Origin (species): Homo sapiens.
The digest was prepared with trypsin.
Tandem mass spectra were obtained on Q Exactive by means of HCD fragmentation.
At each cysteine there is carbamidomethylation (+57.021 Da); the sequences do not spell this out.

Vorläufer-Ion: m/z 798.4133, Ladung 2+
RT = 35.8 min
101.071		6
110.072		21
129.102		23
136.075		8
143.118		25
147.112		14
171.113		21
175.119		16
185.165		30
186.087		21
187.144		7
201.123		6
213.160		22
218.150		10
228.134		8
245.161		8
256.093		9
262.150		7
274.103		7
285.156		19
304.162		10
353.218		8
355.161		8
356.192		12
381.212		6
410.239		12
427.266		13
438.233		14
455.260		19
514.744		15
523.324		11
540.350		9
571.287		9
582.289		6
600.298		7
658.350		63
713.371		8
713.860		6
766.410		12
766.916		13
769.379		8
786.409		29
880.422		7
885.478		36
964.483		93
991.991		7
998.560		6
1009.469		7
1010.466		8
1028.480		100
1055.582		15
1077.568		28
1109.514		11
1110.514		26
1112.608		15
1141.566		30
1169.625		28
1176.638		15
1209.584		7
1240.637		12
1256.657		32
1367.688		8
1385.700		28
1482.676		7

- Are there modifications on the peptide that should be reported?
  Yes. Modification entry: oxidation on M11.

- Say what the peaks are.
  175.119 [y1 +R]; 304.162 [y2 +E]; 1028.480 [y8]; 514.744 [y8^2]; 1141.566 [y9 +L]; 571.287 [y9^2]; 1240.637 [y10 +V]; 171.113 [b2 +GI]; 228.134 [b3 +G]; 356.192 [b4 +Q]; 455.260 [b5 +V]; 964.483 [y8-64]; 1010.466 [y8-18]; 1077.568 [y9-64]; 1176.638 [y10-64]; 438.233 [b5-17]; 143.118 [a2]; 427.266 [a5]; 766.410 [precursor-64^2]; 285.156 [int GQV]; 101.071 [immonium Q]; 110.072 [immonium H]; 766.916 [precursor-64^2+i]

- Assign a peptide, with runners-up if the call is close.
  {"GIGQVLPTHLM[Oxidation]EER": "99%"}